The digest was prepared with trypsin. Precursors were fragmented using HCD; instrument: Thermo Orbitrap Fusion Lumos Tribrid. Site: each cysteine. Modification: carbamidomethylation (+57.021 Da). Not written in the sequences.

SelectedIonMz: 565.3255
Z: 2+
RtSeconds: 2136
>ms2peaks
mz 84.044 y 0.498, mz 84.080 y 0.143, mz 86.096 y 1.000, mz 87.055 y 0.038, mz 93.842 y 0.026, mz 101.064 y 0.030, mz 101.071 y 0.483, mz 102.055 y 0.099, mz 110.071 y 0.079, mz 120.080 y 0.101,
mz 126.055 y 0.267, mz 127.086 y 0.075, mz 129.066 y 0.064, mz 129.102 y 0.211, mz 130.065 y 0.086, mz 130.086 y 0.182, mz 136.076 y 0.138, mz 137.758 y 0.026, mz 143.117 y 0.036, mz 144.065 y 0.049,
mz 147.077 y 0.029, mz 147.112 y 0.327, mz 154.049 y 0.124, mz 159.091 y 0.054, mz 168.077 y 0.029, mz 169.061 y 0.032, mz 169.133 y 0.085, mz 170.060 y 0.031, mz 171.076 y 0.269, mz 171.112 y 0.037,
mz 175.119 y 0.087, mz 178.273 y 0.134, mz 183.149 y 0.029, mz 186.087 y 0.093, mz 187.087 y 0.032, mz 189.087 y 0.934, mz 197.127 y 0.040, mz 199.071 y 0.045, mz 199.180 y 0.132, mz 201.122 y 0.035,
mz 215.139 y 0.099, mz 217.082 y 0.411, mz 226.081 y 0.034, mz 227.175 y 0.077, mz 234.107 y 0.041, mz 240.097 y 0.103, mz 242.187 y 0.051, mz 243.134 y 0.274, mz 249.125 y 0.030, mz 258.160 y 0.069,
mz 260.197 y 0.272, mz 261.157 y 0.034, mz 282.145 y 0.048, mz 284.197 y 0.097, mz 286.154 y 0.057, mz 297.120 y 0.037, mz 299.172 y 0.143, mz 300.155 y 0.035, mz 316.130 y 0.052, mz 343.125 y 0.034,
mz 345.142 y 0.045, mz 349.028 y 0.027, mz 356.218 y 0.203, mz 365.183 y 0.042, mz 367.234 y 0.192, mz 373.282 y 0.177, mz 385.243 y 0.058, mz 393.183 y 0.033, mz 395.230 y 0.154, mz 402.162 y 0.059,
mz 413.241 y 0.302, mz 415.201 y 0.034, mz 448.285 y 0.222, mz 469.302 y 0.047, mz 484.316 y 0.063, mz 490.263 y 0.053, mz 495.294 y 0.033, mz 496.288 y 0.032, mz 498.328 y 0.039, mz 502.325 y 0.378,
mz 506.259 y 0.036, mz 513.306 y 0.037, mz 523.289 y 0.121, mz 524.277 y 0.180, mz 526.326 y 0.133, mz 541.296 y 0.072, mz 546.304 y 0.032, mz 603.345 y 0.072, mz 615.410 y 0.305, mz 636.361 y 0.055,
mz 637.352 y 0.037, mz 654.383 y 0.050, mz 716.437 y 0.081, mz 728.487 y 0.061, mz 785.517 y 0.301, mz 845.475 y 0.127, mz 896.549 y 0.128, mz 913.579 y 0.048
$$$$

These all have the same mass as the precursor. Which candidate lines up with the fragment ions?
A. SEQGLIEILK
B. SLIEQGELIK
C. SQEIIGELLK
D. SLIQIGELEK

A, that is, SEQGLIEILK. Matched b and y ion counts: 11 for A, 5 for B, 6 for C and 2 for D.

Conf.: almost certain
Peak labels:
84.044	immonium E-H2O
84.080	immonium K-NH3
86.096	immonium L/I
101.071	immonium Q
102.055	immonium E
129.102	y1-H2O
130.086	y1-NH3
143.117	internal GL-CO
147.112	y1
171.112	internal GL
186.087	internal QG
189.087	a2
199.071	b2-H2O
199.180	internal LI-CO
215.139	internal IE-CO
217.082	b2
227.175	internal LI
242.187	y2-H2O
243.134	internal IE
260.197	y2
284.197	internal GLI
299.172	internal QGL
345.142	b3
356.218	internal LIE
373.282	y3
402.162	b4
413.241	internal GLIE
448.285	y8-H2O++
469.302	internal LIEI
484.316	y4-H2O
502.325	y4
513.306	y9-NH3++
615.410	y5
728.487	y6
785.517	y7
896.549	y8-NH3
913.579	y8